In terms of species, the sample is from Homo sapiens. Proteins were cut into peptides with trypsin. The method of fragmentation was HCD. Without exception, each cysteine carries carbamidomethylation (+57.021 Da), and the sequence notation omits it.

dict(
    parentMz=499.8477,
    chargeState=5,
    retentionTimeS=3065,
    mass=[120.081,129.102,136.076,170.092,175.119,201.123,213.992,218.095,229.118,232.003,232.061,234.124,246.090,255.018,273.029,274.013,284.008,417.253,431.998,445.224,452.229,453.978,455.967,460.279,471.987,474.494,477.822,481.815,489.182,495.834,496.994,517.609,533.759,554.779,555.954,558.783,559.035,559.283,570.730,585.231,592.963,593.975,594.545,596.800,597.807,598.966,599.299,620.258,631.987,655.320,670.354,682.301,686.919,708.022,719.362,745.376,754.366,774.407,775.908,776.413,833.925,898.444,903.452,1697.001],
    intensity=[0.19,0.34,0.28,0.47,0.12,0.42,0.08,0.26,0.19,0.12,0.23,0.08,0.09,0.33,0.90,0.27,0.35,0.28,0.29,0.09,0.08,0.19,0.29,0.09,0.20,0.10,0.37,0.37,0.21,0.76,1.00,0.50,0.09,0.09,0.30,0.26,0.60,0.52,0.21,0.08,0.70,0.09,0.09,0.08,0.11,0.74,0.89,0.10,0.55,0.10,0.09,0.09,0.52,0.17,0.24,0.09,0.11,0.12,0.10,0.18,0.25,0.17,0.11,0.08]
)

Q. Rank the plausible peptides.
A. NMQDLVEDLKN(deam)KYEDEINKR - very strong

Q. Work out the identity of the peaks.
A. 599.299 y(14)^3 iso1, 598.966 y(14)^3, 631.987 y(15)^3, 517.609 y(12)^3, 555.954 y(13)^3, 136.076 immonium Y, 417.253 y(3), 218.095 a(2), 719.362 y(11)^2, 708.022 y(17)^3, 175.119 y(1), 774.407 y(6), 597.807 y(9)^2, 903.452 y(7), 655.320 y(10)^2, 775.908 y(12)^2, 246.090 b(2), 533.759 y(8)^2, 585.231 b(5)-NH3, 452.229 y(7)^2

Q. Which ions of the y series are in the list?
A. y1, y3, y6, y7, y8, y9, y10, y11, y12, y13, y14, y15 and y17.